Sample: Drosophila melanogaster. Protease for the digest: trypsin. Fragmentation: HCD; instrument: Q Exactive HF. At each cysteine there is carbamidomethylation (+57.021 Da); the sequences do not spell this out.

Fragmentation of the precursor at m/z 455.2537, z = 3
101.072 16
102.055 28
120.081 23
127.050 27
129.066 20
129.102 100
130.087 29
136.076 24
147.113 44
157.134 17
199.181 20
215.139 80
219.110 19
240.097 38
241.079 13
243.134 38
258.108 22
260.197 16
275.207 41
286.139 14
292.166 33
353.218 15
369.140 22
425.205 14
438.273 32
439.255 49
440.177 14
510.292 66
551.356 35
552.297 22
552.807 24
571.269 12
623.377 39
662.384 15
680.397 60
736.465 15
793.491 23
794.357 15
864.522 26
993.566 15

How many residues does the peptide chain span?
Residue count: 11.

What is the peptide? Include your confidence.
LEQEAIELYKK
P(correct): 99%

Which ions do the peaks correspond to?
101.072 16 imm(Q)
102.055 28 imm(E)
120.081 23 unknown
127.050 27 unknown
129.066 20 unknown
129.102 100 y1-H2O
130.087 29 y1-NH3
136.076 24 imm(Y)
147.113 44 y1
157.134 17 unknown
199.181 20 unknown
215.139 80 a2
219.110 19 unknown
240.097 38 EQ-H2O internal
241.079 13 unknown
243.134 38 b2
258.108 22 EQ internal
260.197 16 unknown
275.207 41 y2
286.139 14 unknown
292.166 33 YK internal
353.218 15 unknown
369.140 22 unknown
425.205 14 unknown
438.273 32 y3
439.255 49 unknown
440.177 14 unknown
510.292 66 unknown
551.356 35 y4
552.297 22 unknown
552.807 24 y9-NH3^2
571.269 12 b5
623.377 39 unknown
662.384 15 y5-H2O
680.397 60 y5
736.465 15 unknown
793.491 23 y6
794.357 15 unknown
864.522 26 y7
993.566 15 y8

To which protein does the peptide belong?
Protein Obscurin (Obsc, A8DYP0), residues 456 to 466.

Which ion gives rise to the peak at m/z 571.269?
m/z 571.269: b5, the first 5 residues (LEQEA), charge 1+.

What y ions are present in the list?
y1, y2, y3, y4, y5, y6, y7 and y8.

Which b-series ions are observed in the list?
b2 and b5.